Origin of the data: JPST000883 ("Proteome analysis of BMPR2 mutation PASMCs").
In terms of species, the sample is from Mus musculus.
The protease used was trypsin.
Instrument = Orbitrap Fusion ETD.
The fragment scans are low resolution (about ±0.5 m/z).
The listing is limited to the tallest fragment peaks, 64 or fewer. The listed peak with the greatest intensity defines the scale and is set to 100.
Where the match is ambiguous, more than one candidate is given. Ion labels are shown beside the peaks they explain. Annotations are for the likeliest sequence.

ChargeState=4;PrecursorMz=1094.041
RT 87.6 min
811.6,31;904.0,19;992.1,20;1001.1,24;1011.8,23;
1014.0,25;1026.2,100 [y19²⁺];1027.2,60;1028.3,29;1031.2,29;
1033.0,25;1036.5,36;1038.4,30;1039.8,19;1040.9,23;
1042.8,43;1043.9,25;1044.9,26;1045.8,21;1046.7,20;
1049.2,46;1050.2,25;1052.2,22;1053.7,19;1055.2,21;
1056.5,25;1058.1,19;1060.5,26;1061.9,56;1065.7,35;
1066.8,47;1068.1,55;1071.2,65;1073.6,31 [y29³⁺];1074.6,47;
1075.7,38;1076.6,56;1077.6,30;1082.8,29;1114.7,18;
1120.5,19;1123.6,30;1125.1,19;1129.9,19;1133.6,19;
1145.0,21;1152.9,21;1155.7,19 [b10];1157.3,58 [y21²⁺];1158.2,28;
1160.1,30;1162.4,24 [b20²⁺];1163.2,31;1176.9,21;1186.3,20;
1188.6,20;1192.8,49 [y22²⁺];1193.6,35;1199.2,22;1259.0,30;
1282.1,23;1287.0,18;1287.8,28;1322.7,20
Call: LVLNKNPVNYFAEVEQMAFDPSNMPPGIEPSPDKMLQGR
ID confidence: possible, 60%
Close rivals: none